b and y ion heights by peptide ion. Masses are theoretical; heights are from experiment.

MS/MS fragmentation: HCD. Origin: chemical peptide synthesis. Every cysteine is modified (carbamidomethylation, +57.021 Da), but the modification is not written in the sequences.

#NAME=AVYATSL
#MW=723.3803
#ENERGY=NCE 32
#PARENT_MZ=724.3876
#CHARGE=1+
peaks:
[132.102, 3] y1, [171.113, 26] b2, [219.134, 25] y2, [320.182, 14] y3
[334.176, 100] b3, [391.219, 3] y4, [405.213, 25] b4, [506.261, 8] b5
[554.282, 4] y5, [593.293, 2] b6
END

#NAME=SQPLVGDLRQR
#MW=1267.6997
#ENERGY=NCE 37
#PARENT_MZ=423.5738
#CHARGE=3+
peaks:
[175.119, 100] y1, [216.098, 38] b2, [286.685, 90] y4++, [303.178, 8] y2
[344.198, 6] y5++, [372.709, 12] y6++, [422.243, 39] y7++, [478.785, 45] y8++
[527.312, 86] y9++, [572.363, 22] y4, [687.390, 13] y5, [744.411, 15] y6
[843.480, 8] y7
END

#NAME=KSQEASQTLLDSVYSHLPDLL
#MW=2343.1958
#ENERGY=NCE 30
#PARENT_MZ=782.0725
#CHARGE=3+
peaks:
[132.102, 40] y1, [216.134, 4] b2, [245.186, 25] y2, [316.156, 4] b6++
[344.193, 5] b3, [430.709, 15] b8++, [457.266, 30] y4, [487.251, 13] b9++
[543.793, 11] b10++, [544.273, 16] b5, [570.350, 9] y5, [601.307, 9] b11++
[631.305, 5] b6, [644.823, 12] b12++, [707.409, 10] y6, [759.363, 17] b7
[794.441, 11] y7, [860.411, 36] b8, [887.934, 19] b16++, [944.476, 54] b17++
[957.504, 41] y8, [973.495, 43] b9, [1050.516, 100] b19++, [1086.579, 11] b10
[1107.058, 27] b20++, [1143.604, 8] y10, [1201.606, 7] b11, [1258.631, 14] y11
END

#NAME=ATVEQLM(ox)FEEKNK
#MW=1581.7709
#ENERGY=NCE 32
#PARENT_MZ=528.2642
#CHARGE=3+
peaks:
[147.113, 15] y1, [173.092, 51] b2, [261.156, 26] y2, [389.251, 19] y3
[401.203, 2] b4, [471.223, 15] y7++, [518.293, 21] y4, [527.766, 26] y8++
[591.795, 35] y9++, [656.316, 100] y10++, [705.850, 93] y11++, [756.374, 19] y12++
[794.404, 44] y6, [941.440, 31] y7, [1054.524, 28] y8, [1182.582, 7] y9
[1311.625, 2] y10
END

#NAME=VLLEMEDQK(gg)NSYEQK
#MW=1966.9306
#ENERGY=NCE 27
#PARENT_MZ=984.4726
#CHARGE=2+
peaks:
[147.113, 18] y1, [213.160, 100] b2, [275.171, 35] y2, [326.244, 42] b3
[404.214, 29] y3, [455.286, 43] b4, [567.277, 28] y4, [586.327, 9] b5
[654.309, 41] y5, [715.370, 17] b6, [757.333, 18] y11++, [768.352, 56] y6
[821.854, 28] y12++, [830.396, 21] b7, [878.396, 61] y13++, [934.938, 19] y14++
[1010.490, 46] y7, [1138.549, 32] y8, [1200.593, 18] b9, [1253.576, 60] y9
[1382.618, 56] y10, [1513.659, 55] y11, [1642.701, 20] y12
END

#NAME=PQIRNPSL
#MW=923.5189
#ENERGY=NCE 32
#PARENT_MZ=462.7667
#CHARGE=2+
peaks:
[132.102, 9] y1, [219.134, 4] y2, [226.119, 45] b2, [248.156, 2] b4++
[305.177, 24] b5++, [316.187, 15] y3, [339.203, 4] b3, [353.703, 17] b6++
[397.219, 21] b7++, [430.230, 3] y4, [495.304, 8] b4, [586.331, 33] y5
[609.347, 57] b5, [699.415, 100] y6, [706.399, 5] b6, [793.432, 12] b7
[827.473, 95] y7
END

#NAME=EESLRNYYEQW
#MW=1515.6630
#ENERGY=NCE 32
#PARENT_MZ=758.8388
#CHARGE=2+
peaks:
[205.097, 41] y1, [259.092, 10] b2, [333.156, 12] y2, [346.124, 3] b3
[446.712, 3] b7++, [462.198, 2] y3, [528.243, 2] b8++, [615.310, 11] b5
[625.262, 2] y4, [694.318, 3] y10++, [729.353, 16] b6, [892.416, 40] b7
[1055.479, 57] b8, [1058.469, 6] y7, [1171.553, 3] y8, [1184.522, 100] b9
[1258.585, 11] y9, [1312.580, 38] b10
END

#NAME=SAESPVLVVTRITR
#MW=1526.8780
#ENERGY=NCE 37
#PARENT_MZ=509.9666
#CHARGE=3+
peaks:
[159.076, 42] b2, [175.119, 17] y1, [276.167, 2] y2, [288.119, 11] b3
[373.238, 5] y6++, [375.151, 2] b4, [389.251, 4] y3, [422.772, 11] y7++
[479.314, 38] y8++, [528.848, 24] y9++, [577.374, 100] y10++, [620.890, 77] y11++
[646.399, 3] y5, [685.412, 71] y12++, [720.930, 7] y13++, [745.468, 5] y6
[844.536, 6] y7, [957.620, 5] y8
END

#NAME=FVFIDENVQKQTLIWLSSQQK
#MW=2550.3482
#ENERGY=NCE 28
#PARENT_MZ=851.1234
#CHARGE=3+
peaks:
[147.113, 5] y1, [247.144, 65] b2, [275.171, 10] y2, [394.213, 32] b3
[403.230, 5] y3, [438.732, 5] y7++, [490.262, 22] y4, [507.297, 5] b4
[577.294, 66] y5, [622.324, 3] b5, [674.848, 7] b11++, [690.378, 58] y6
[725.372, 27] b12++, [751.366, 3] b6, [781.914, 4] b13++, [794.446, 2] y13++
[838.456, 4] b14++, [865.409, 4] b7, [876.457, 100] y7, [901.002, 4] y15++
[931.496, 7] b15++, [964.477, 11] b8, [965.523, 11] y16++, [989.541, 58] y8
[1023.037, 25] y17++, [1079.579, 25] y18++, [1092.536, 4] b9, [1102.625, 16] y9
[1153.113, 63] y19++, [1202.647, 6] y20++, [1203.673, 19] y10, [1220.631, 3] b10
[1331.732, 10] y11, [1348.690, 5] b11, [1449.737, 5] b12, [1459.827, 5] y12
[1562.821, 7] b13, [1587.885, 2] y13
END